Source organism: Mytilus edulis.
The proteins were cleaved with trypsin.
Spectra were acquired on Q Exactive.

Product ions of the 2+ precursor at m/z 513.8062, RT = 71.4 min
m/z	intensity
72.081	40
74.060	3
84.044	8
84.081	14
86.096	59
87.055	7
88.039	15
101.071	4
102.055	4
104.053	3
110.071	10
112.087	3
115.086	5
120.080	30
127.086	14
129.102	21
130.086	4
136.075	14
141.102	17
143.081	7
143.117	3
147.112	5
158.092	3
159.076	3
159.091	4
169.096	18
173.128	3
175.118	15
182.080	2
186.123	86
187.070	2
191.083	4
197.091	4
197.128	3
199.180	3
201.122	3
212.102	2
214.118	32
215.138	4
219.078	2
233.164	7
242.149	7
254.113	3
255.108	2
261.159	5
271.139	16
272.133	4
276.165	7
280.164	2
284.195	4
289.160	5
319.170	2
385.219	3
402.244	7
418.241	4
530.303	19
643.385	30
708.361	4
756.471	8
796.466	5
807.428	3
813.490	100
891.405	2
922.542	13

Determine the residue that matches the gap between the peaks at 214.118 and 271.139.
The match is glycine (G): gap 57.021, residue mass 57.021.

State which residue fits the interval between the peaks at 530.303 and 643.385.
A gap of 113.082 fits leucine or isoleucine (L/I), residue mass 113.084.

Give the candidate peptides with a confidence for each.
NVGLIQLNR
Confidence: 99%
Runners-up: -

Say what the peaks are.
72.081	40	V immonium
74.060	3	?
84.044	8	Q-NH3 immonium
84.081	14	?
86.096	59	L/I immonium
87.055	7	a1
88.039	15	?
101.071	4	Q immonium
102.055	4	?
104.053	3	?
110.071	10	?
112.087	3	R-NH3 immonium
115.086	5	?
120.080	30	?
127.086	14	?
129.102	21	?
130.086	4	?
136.075	14	?
141.102	17	?
143.081	7	?
143.117	3	?
147.112	5	?
158.092	3	y1-NH3
159.076	3	?
159.091	4	?
169.096	18	?
173.128	3	?
175.118	15	y1
182.080	2	?
186.123	86	a2
187.070	2	?
191.083	4	?
197.091	4	b2-NH3
197.128	3	?
199.180	3	?
201.122	3	?
212.102	2	?
214.118	32	b2
215.138	4	?
219.078	2	?
233.164	7	?
242.149	7	internal IQ
254.113	3	b3-NH3
255.108	2	?
261.159	5	?
271.139	16	b3
272.133	4	y2-NH3
276.165	7	?
280.164	2	?
284.195	4	internal GLI
289.160	5	y2
319.170	2	?
385.219	3	y3-NH3
402.244	7	y3
418.241	4	?
530.303	19	y4
643.385	30	y5
708.361	4	?
756.471	8	y6
796.466	5	y7-NH3
807.428	3	?
813.490	100	y7
891.405	2	?
922.542	13	?